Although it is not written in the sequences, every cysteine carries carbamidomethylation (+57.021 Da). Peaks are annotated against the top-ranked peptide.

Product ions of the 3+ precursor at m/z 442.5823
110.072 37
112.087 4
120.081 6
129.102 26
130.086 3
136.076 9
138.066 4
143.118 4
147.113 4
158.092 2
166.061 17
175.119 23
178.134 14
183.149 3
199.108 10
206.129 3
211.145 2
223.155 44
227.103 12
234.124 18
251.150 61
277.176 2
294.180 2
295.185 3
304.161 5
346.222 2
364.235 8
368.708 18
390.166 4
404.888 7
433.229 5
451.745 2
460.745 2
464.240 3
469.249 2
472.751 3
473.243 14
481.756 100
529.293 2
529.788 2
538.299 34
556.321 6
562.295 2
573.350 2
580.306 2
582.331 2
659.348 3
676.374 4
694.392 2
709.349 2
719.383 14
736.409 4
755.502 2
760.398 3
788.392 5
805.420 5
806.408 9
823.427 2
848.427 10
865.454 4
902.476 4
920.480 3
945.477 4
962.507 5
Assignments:
ion	m/z
y1 +R	175.119
y2 +E	304.161
y4 +LR	573.350
y5 +Y	736.409
y5²⁺	368.708
y6 +E	865.454
y6²⁺	433.229
y7 +P	962.507
y7²⁺	481.756
y8²⁺ +L	538.299
y9³⁺ +H	404.888
b2 +LH	251.150
b3 +L	364.235
y1-NH3	158.092
y4-NH3	556.321
y5-NH3	719.383
y6-NH3	848.427
y7-NH3	945.477
y7-H2O²⁺	472.751
y7-NH3²⁺	473.243
y8-H2O²⁺	529.293
y8-NH3²⁺	529.788
b3-H2O	346.222
a2	223.155
int(LP-CO)	183.149
int(PE-CO)	199.108
int(LP)	211.145
int(PE)	227.103
int(PEY)	390.166
int(EYLR)	562.295
int(PEYLR)	659.348
int(PEYLRE)	788.392
imm(H)	110.072
imm(R-NH3)	112.087
imm(Y)	136.076
Rank 1: LHLPEYLRER
ID confidence: 99%
Error: -0.1 ppm | Cleavages seen: 8 of 9 | Residues the ladder does not order: L7-R8

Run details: Experimental condition: run type: standard. Fragmentation by HCD. The sample consists of synthetic peptides.